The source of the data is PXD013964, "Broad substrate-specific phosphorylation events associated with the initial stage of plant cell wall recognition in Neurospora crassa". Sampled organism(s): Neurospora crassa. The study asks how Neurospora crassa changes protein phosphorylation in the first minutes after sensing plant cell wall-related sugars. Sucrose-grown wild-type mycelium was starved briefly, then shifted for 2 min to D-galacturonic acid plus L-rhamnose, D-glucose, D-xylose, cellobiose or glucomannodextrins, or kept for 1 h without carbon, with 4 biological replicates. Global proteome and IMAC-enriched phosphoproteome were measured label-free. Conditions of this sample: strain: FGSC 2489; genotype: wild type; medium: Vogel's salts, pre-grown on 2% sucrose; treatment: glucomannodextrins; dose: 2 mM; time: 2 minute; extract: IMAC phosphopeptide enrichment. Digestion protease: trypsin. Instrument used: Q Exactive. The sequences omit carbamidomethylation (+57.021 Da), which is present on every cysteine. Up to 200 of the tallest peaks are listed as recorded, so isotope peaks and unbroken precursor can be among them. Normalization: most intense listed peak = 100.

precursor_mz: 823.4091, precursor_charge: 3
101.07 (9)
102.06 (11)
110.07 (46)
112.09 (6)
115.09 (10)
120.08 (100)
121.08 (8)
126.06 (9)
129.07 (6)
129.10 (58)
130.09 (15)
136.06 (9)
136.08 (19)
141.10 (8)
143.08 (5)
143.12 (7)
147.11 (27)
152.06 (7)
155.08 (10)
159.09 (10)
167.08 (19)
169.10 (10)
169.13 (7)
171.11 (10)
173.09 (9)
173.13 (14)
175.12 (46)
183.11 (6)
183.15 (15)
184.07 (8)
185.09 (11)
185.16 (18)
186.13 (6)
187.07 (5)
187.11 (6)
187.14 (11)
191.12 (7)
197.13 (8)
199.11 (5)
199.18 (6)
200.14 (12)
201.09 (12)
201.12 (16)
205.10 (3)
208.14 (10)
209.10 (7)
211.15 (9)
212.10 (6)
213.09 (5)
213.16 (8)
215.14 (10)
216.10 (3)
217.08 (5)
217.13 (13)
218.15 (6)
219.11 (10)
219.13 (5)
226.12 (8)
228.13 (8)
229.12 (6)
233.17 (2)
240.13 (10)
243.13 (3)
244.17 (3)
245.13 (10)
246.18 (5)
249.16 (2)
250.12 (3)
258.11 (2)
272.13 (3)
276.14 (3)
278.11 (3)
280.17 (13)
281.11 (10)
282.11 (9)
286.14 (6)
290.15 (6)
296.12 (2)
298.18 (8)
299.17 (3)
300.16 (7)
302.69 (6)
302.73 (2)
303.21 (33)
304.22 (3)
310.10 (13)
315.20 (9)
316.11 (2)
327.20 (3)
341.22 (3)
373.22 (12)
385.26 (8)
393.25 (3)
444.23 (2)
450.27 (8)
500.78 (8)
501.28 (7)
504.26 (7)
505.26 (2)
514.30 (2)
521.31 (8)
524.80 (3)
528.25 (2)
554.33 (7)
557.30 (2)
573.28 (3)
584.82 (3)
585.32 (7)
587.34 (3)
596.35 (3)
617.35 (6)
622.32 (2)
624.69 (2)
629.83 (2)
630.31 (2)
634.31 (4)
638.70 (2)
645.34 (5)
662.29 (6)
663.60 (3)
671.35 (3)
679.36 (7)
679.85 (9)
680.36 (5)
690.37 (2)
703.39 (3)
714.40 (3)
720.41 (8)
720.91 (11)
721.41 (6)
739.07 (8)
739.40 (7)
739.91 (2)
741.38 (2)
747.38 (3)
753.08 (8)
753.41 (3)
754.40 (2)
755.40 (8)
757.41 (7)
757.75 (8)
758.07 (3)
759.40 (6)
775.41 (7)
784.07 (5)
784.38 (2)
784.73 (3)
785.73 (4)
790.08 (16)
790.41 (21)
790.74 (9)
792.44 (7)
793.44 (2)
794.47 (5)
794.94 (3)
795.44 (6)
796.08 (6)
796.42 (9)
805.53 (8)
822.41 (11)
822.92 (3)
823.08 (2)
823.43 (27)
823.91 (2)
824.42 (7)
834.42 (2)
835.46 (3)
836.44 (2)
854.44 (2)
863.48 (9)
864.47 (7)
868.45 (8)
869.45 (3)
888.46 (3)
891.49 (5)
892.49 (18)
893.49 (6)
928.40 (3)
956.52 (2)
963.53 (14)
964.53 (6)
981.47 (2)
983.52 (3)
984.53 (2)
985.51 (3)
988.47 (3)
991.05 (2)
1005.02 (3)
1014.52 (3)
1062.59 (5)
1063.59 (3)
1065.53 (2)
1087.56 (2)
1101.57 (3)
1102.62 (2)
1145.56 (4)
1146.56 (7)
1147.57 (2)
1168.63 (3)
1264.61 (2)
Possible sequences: {"GLSIS(ph)M(ox)LSSGVSLLYASFFPPAK": 0.20, "GLS(ph)ISM(ox)LSSGVSLLYASFFPPAK": 0.20}
Neutral mass: 2467.205 Da
Peaks accounted for, assuming the first:
ion	m/z
imm F	120.08
y1-H2O	129.10
y1	147.11
imm Y	136.08
y17++	892.49
y2-NH3	201.12
y1-NH3	130.09
y5++	280.17
y2-H2O	200.14
y13++ isotope	720.91
b2	171.11
b3-H2O	240.13
y3	315.20
y3-NH3	298.18
y13++	720.41
imm F isotope	121.08
a2	143.12
y15++	792.44
y8	864.47
y7-H2O	775.41
y2	218.15
y13++ 2nd isotope	721.41